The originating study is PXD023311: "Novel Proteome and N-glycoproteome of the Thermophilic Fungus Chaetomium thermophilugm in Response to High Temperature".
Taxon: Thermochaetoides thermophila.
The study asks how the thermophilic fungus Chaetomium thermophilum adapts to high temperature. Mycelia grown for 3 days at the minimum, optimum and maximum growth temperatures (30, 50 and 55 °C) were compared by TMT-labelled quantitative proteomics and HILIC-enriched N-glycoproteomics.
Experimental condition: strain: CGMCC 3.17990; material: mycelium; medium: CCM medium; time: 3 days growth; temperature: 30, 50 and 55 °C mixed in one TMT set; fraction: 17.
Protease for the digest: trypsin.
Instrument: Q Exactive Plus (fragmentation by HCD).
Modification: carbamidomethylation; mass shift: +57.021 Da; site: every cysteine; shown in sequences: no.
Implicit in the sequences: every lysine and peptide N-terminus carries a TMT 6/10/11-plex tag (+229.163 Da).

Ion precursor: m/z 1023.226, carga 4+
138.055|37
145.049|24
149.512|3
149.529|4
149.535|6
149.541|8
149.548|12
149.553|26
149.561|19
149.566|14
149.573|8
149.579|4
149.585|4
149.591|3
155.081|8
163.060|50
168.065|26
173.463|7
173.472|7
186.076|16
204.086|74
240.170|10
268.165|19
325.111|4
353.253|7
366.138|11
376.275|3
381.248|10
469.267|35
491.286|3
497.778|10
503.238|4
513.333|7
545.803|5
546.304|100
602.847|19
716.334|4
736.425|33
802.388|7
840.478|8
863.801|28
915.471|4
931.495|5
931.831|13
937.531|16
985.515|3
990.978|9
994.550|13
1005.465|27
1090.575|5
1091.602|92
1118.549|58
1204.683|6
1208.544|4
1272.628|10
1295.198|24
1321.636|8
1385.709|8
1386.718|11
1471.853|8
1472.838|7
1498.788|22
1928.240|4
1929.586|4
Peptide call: GN(HexNAc2Hex8)QSGEIPGILPGPPTEHK as its M+1 isotope
Estimated confidence: 90%
Elemental formula: C164[13C]8H280N28[15N]2O82 | Theoretical neutral mass: 4087.8871 Da | Intensity explained: 61% | Source protein: Mannan endo-1,6-alpha-mannosidase (CTHT_0020800, G0S3F2) | Taxon: Chaetomium thermophilum | Order not shown by the fragments: G1-E6, P8-I10, P15-E17
Identified fragments: 138.06 is HexNAc fragment oxonium | 155.08 is int(PG) | 168.07 is HexNAc-2H2O oxonium | 186.08 is HexNAc-H2O oxonium | 204.09 is HexNAc oxonium | 268.17 is int(IPG) | 366.14 is HexHexNAc oxonium | 376.28 is y1 | 381.25 is int(IPGI) | 469.27 is y6++ | 491.29 is y12+++ | 497.78 is y7++ | 513.33 is y2 | 546.30 is y8++ | 602.85 is y9++ | 736.43 is y12++ | 802.39 is b6 | 840.48 is y5 | 863.80 is Y1+++ | 915.47 is b7 | 931.50 is Y2+++ | 931.83 is Y2+++ isotope | 937.53 is y6 | 985.52 is Y3+++ | 994.55 is y7 | 1091.60 is y8 | 1204.68 is y9 | 1295.20 is Y1++ | 1471.85 is y12